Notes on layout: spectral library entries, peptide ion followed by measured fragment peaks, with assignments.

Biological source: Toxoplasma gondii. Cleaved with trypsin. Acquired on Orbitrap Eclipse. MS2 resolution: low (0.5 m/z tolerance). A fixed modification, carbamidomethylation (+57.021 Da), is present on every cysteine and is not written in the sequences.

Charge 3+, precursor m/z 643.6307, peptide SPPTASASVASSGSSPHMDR
109.91/87;
129.21/204;
147.05/116;
155.01/96;
157.14/512 a2;
158.20/87;
175.11/345 y1;
185.12/292 b2;
237.19/97;
240.34/131;
269.24/92;
327.16/87;
328.18/199;
382.35/111;
410.23/112;
425.31/562;
426.30/999 b10-H2O^2+ or a5;
427.25/146;
428.15/103;
436.28/102 b5-H2O;
442.33/155;
443.35/263;
444.15/100;
454.24/104 b5;
469.32/131;
491.90/92;
539.59/86;
566.37/102 y11^2+;
582.31/146;
590.41/142;
608.46/108;
609.33/122;
611.64/263;
614.57/223;
615.37/112;
616.60/101;
625.52/213;
626.65/209;
627.47/98;
632.20/92;
635.44/205;
639.15/166;
655.51/176 y5;
656.38/86 y5 isotope;
681.44/91 b8-H2O;
742.46/128 y6;
772.53/237;
773.65/87;
774.57/98;
824.45/95 y17^2+;
829.50/118 y7;
834.58/89;
864.47/126;
873.19/364 y18^2+;
874.06/93;
886.41/145 y8;
973.51/185 y9;
1060.60/427 y10;
1061.61/230 y10 isotope;
1075.75/99;
1131.59/377 y11;
1132.67/169 y11 isotope;
1133.73/86;
1317.63/88 y13
Confidence in the match: 0.99

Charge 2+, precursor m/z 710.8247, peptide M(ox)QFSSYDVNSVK
101.01/171;
120.11/158;
129.02/169;
147.07/185 y1;
165.09/759;
175.14/160;
185.05/141;
195.05/178;
200.17/186;
212.16/284;
216.06/156;
246.08/138;
259.10/307 b2-NH3;
276.15/798 b2;
285.18/226;
343.04/184;
359.19/358;
360.21/166;
399.12/170;
423.26/407 b3;
447.33/255 y4;
453.14/172;
544.29/167;
546.40/365 y5;
547.33/196;
552.34/143;
620.38/157;
624.48/140;
632.57/157;
640.24/195;
645.59/188;
651.75/200;
661.64/261;
678.69/365;
679.36/225;
684.49/302;
689.67/239;
692.42/196;
693.57/336;
701.54/227;
702.43/182;
703.18/267;
704.78/288;
707.62/142;
713.54/168;
748.35/154;
751.12/152;
755.54/146;
770.10/179;
773.55/236;
776.30/198;
797.84/148;
800.93/152;
803.19/172;
824.51/396 y7;
911.57/352 y8;
912.48/156 y8 isotope;
965.57/202;
998.51/999 y9;
999.59/506 y9 isotope;
1020.56/698;
1145.68/607 y10;
1146.74/409 y10 isotope;
1193.68/152
Confidence in the match: 0.98

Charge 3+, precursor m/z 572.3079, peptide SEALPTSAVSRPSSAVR
110.05/62;
129.13/139;
130.07/52;
136.06/231;
137.08/44;
147.09/55;
173.18/51;
175.12/73 y1;
189.08/50 a2;
197.25/53;
201.18/58;
217.12/157 b2;
251.04/61;
284.20/66;
288.15/186 b3;
289.19/46;
376.81/48;
386.40/52;
416.15/88;
419.45/42;
420.43/43;
436.17/42;
439.16/61;
472.99/53;
475.38/70;
502.24/47;
522.39/49;
529.34/46;
549.89/48;
554.42/47;
555.39/49;
558.98/113 y11^2+;
563.59/45;
574.47/50;
598.48/65;
600.32/55;
609.59/60;
630.50/180;
631.34/94;
648.54/56;
651.46/50;
658.14/999 y13^2+;
659.01/134;
669.41/93;
670.31/139;
681.54/50;
686.84/56;
712.21/48;
714.68/100 y14^2+;
715.36/48;
729.44/90;
730.36/51;
750.09/229 y15^2+;
750.99/59;
752.37/77;
753.44/102;
754.60/66;
770.43/53;
771.60/66;
772.51/50;
787.46/45;
798.38/77;
830.50/80;
831.52/99
Confidence in the match: 0.99

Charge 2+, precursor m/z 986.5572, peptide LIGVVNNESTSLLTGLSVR
129.13/95;
175.19/122 y1;
199.26/275 a2;
227.20/211 b2;
256.17/140 a3 or y2-H2O;
260.30/164;
270.14/138;
284.22/341 b3;
341.25/88;
355.28/306 a4;
361.28/199 y3;
369.25/144;
373.35/325;
383.29/243 b4;
454.47/103 a5;
482.47/102 b5;
488.37/999;
489.34/289;
531.36/199 y5;
532.41/96;
587.44/562;
588.47/195;
614.32/149;
628.15/87;
632.44/308 y6;
633.51/137 y6 isotope;
691.98/126;
710.38/88 b7;
727.40/142;
734.50/565;
735.54/272;
740.61/89;
745.55/292 y7;
746.58/165 y7 isotope;
752.66/89;
775.31/85;
822.58/91 b8-NH3;
826.73/90;
828.60/109;
858.68/200 y8;
885.60/103;
904.67/96;
945.72/313 y9;
946.67/115 y9 isotope;
1002.69/116;
1046.82/250 y10;
1047.80/117 y10 isotope;
1133.77/588 y11;
1134.83/323 y11 isotope;
1135.83/126;
1262.85/216 y12;
1263.88/201 y12 isotope;
1264.93/85;
1376.85/237 y13;
1377.84/178 y13 isotope;
1473.84/89 y14-NH3;
1474.94/111;
1490.91/571 y14;
1491.94/545 y14 isotope;
1493.02/161;
1590.01/349 y15;
1591.01/305 y15 isotope;
1592.01/106;
1747.07/90
Confidence in the match: 0.99